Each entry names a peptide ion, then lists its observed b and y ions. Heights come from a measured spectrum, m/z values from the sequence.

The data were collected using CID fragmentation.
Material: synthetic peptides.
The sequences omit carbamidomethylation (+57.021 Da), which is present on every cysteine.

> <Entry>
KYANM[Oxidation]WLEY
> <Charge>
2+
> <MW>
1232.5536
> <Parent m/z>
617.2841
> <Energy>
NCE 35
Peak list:
[182.081,152] y1
[239.126,1] b4^2
[292.166,24] b2
[311.124,187] y2
[363.203,51] b3
[405.684,48] b6^2
[424.208,55] y3
[462.226,101] b7^2
[477.246,42] b4
[526.747,577] b8^2
[610.287,18] y4
[624.281,40] b5
[757.323,27] y5
[810.360,178] b6
[871.365,60] y6
[923.444,910] b7
[942.403,20] y7
[1052.487,999] b8
[1105.466,3] y8

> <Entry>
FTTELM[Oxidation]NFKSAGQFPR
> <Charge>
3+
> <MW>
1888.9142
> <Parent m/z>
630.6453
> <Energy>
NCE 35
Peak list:
[210.124,2] y3^2
[249.123,63] b2
[272.172,10] y2
[274.153,5] y4^2
[338.182,4] y6^2
[350.171,3] b3
[419.240,20] y3
[445.746,41] y8^2
[479.214,17] b4
[519.280,25] y9^2
[547.299,17] y4
[564.773,28] b9^2
[576.301,50] y10^2
[592.298,45] b5
[604.320,97] y5
[608.289,38] b10^2
[643.808,10] b11^2
[649.819,110] y11^2
[672.319,15] b12^2
[675.357,20] y6
[706.361,174] y12^2
[736.348,13] b13^2
[739.333,24] b6
[762.389,92] y7
[770.882,176] y13^2
[809.882,9] b14^2
[821.406,999] y14^2
[853.376,21] b7
[858.409,11] b15^2
[871.930,123] y15^2
[890.484,12] y8
[1000.444,20] b8
[1037.553,1] y9
[1128.539,3] b9
[1151.596,1] y10
[1286.609,1] b11

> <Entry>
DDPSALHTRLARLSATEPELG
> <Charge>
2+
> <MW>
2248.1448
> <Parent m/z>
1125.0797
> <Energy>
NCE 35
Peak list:
[328.114,1] b3
[415.146,30] b4
[415.219,30] y4
[486.183,6] b5
[544.261,3] y5
[572.304,4] y11^2
[589.302,5] b11^2
[599.267,6] b6
[628.846,4] y12^2
[645.309,5] y6
[706.896,5] y13^2
[716.346,19] y7
[736.326,6] b7
[757.420,12] y14^2
[767.410,12] b14^2
[802.929,346] b15^2
[803.378,423] y8
[825.950,21] y15^2
[837.374,8] b8
[853.453,20] b16^2
[882.492,30] y16^2
[916.462,271] y9
[917.974,383] b17^2
[918.010,383] y17^2
[961.526,48] y18^2
[966.500,10] b18^2
[993.475,49] b9
[1031.022,149] b19^2
[1067.566,999] y20^2
[1072.563,21] y10
[1087.564,77] b20^2
[1106.559,8] b10
[1143.600,15] y11
[1177.596,6] b11
[1256.684,28] y12
[1333.697,7] b12
[1412.786,9] y13
[1446.781,2] b13
[1513.833,8] y14
[1533.813,3] b14
[1604.850,1] b15
[1650.892,3] y15
[1705.898,1] b16
[1763.976,2] y16
[1834.941,1] b17
[1835.013,1] y17
[1922.045,1] y18

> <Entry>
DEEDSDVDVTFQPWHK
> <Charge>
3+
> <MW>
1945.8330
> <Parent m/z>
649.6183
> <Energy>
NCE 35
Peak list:
[245.077,81] b2
[284.156,5] y4^2
[284.172,5] y2
[348.185,1] y5^2
[374.119,29] b3
[470.251,5] y3
[472.243,13] y7^2
[489.146,11] b4
[521.777,18] y8^2
[567.304,23] y4
[576.178,21] b5
[579.291,25] y9^2
[628.825,41] y10^2
[686.338,57] y11^2
[691.205,6] b6
[695.362,7] y5
[729.854,162] y12^2
[787.368,438] y13^2
[790.274,4] b7
[851.889,999] y14^2
[905.301,5] b8
[943.478,6] y7
[1004.369,5] b9
[1042.547,2] y8
[1105.417,1] b10
[1157.574,1] y9
[1252.485,1] b11
[1256.642,2] y10
[1380.544,1] b12

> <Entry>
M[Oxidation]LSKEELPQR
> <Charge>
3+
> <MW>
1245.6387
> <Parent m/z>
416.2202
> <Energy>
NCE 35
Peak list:
[152.092,2] y2^2
[175.119,25] y1
[200.619,281] y3^2
[238.631,2] b4^2
[257.161,32] y4^2
[261.127,72] b2
[303.152,71] b5^2
[303.178,71] y2
[321.682,6] y5^2
[348.159,13] b3
[367.673,90] b6^2
[386.203,21] y6^2
[400.230,999] y3
[424.215,199] b7^2
[450.251,30] y7^2
[472.742,19] b8^2
[476.254,18] b4
[493.767,278] y8^2
[513.314,60] y4
[536.771,20] b9^2
[550.309,119] y9^2
[605.296,17] b5
[642.357,36] y5
[734.339,168] b6
[771.400,9] y6
[847.423,78] b7
[944.476,1] b8

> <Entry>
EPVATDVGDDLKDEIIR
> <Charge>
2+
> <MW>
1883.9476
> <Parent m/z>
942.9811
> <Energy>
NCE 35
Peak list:
[288.203,47] y2
[326.171,4] b3
[397.208,10] b4
[401.287,75] y3
[498.256,13] b5
[501.285,12] y8^2
[530.330,299] y4
[587.309,37] y10^2
[613.283,32] b6
[636.843,516] y11^2
[645.357,231] y5
[678.320,2] b13^2
[694.357,285] y12^2
[712.351,54] b7
[744.881,219] y13^2
[769.373,13] b8
[773.452,161] y6
[780.399,474] y14^2
[799.383,2] b15^2
[829.933,337] y15^2
[878.460,376] y16^2
[884.400,44] b9
[886.536,458] y7
[999.427,73] b10
[1001.563,413] y8
[1112.511,19] b11
[1116.589,143] y9
[1173.611,999] y10
[1240.606,23] b12
[1272.679,589] y11
[1355.633,70] b13
[1387.706,255] y12
[1484.675,26] b14
[1488.754,165] y13
[1559.791,94] y14
[1597.759,31] b15
[1658.859,16] y15
[1710.843,31] b16
[1755.912,1] y16

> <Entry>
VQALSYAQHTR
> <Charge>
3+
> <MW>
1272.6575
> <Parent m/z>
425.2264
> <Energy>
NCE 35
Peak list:
[175.119,5] y1
[207.116,2] y3^2
[228.134,191] b2
[271.146,2] y4^2
[276.167,13] y2
[299.171,43] b3
[306.664,11] y5^2
[388.196,23] y6^2
[412.255,10] b4
[413.226,54] y3
[431.712,50] y7^2
[488.254,109] y8^2
[499.287,5] b5
[523.773,999] y9^2
[541.284,18] y4
[550.280,3] b10^2
[587.802,141] y10^2
[612.321,17] y5
[662.351,5] b6
[733.388,1] b7
[775.385,5] y6
[861.446,1] b8
[862.417,10] y7
[975.501,1] y8

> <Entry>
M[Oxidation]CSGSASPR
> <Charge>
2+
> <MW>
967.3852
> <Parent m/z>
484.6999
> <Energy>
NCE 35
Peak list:
[175.119,47] y1
[259.140,21] y5^2
[272.172,256] y2
[287.651,42] y6^2
[308.073,627] b2
[331.167,78] y7^2
[359.204,487] y3
[395.105,215] b3
[430.241,511] y4
[452.127,319] b4
[517.273,190] y5
[539.159,134] b5
[574.294,621] y6
[610.196,61] b6
[661.326,999] y7
[697.228,129] b7
[821.357,57] y8

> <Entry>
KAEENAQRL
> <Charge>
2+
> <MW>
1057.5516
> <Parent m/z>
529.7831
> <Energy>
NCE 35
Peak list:
[200.139,115] b2
[229.616,12] b4^2
[244.153,9] y4^2
[288.203,80] y2
[301.174,9] y5^2
[322.156,30] b6^2
[329.182,86] b3
[365.696,37] y6^2
[416.262,132] y3
[458.225,70] b4
[464.236,757] b8^2
[465.736,181] y8^2
[487.299,218] y4
[572.267,53] b5
[601.342,404] y5
[643.305,46] b6
[730.384,407] y6
[771.363,93] b7
[859.427,620] y7
[930.464,999] y8

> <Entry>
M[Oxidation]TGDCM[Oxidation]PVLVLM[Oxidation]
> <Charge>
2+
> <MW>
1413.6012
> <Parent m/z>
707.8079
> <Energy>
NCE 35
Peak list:
[249.090,24] b2
[279.137,780] y2
[306.112,10] b3
[378.206,450] y3
[421.139,31] b4
[491.290,524] y4
[581.169,44] b5
[590.358,192] y5
[687.411,481] y6
[728.205,81] b6
[825.258,21] b7
[834.446,59] y7
[924.326,416] b8
[994.477,20] y8
[1037.410,677] b9
[1109.504,6] y9
[1136.479,999] b10
[1249.562,460] b11
[1267.573,7] y11

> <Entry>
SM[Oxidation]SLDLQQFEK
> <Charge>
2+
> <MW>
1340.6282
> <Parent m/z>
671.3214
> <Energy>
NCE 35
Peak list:
[235.075,211] b2
[276.155,59] y2
[322.107,103] b3
[340.174,2] y5^2
[423.224,232] y3
[435.191,65] b4
[510.772,2] y8^2
[550.218,175] b5
[551.282,382] y4
[554.288,17] y9^2
[627.805,82] y10^2
[663.302,141] b6
[679.341,181] y5
[791.360,123] b7
[792.425,335] y6
[907.452,803] y7
[919.419,130] b8
[1020.536,239] y8
[1066.487,96] b9
[1107.568,999] y9
[1195.530,205] b10

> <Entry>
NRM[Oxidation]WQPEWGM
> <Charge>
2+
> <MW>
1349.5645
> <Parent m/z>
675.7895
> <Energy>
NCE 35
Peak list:
[207.080,7] y2
[271.151,7] b2
[393.159,85] y3
[415.192,6] b6^2
[418.187,16] b3
[479.714,16] b7^2
[522.202,10] y4
[572.753,601] b8^2
[601.264,209] b9^2
[604.266,61] b4
[619.254,980] y5
[732.325,999] b5
[747.313,37] y6
[829.377,8] b6
[933.392,11] y7
[958.420,130] b7
[1080.428,9] y8
[1144.499,33] b8
[1201.521,5] b9
[1236.529,1] y9

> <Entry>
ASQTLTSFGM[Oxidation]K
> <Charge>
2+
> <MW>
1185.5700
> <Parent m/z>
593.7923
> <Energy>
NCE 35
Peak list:
[287.135,24] b3
[294.148,12] y2
[351.170,60] y3
[388.183,53] b4
[400.205,2] y7^2
[498.238,81] y4
[501.267,189] b5
[514.758,153] y9^2
[558.274,37] y10^2
[585.270,999] y5
[602.314,15] b6
[686.318,503] y6
[689.346,25] b7
[799.402,124] y7
[836.415,18] b8
[893.436,9] b9
[900.450,160] y8
[1028.508,13] y9
[1040.472,31] b10
[1115.540,1] y10